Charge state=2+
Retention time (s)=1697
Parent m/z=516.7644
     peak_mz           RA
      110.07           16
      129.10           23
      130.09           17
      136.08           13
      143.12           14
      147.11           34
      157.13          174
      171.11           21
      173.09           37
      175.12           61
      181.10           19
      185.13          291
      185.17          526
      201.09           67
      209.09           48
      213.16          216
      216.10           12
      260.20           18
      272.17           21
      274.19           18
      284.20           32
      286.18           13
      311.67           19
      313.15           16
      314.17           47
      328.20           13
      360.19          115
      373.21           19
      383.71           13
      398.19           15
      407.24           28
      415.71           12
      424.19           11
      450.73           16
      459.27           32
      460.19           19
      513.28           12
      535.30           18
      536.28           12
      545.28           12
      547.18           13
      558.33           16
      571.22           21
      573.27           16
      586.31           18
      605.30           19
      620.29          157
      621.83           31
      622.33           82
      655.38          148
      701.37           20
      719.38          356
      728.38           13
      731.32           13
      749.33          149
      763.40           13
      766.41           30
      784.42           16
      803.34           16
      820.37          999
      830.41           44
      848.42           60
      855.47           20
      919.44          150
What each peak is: y1 = 175.12, y2 = 274.19, y5 = 620.29, y6 = 749.33, y7 = 820.37, y8 = 919.44, b2 = 213.16, b3 = 284.20, b5 = 573.27, y3-NH3 = 328.20, y6-H2O = 731.32, y7-NH3 = 803.34, a2 = 185.17, a5 = 545.28, int VA-CO = 143.12, int VA = 171.11, int AE-CO = 173.09, int AE = 201.09, int VAEC(+57.02) = 460.19
Potential peptides:
- IVAEC(+57.02)N(+0.98)AVR, near certain, 99%
Modifications: carbamidomethylation on C5 and deamidation on N6 | Formula: C42H73N13O15S | Precursor error: +7.0 ppm | Matched intensity: 56% | Bonds covered: 7 of 8 | Measured neutral mass: 1031.514 Da | Order not shown by the fragments: N6-A7
Likely also present: LAEPSQM(+15.99)LK/2 at m/z 516.78, with y1 = 147.11, b2 = 185.13, y2 = 260.20, b3 = 314.17, y3 = 407.24, y5 = 622.33, y6 = 719.38, y7 = 848.42

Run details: Species: Homo sapiens. The proteins were cleaved with trypsin. Peptide fragmentation: HCD.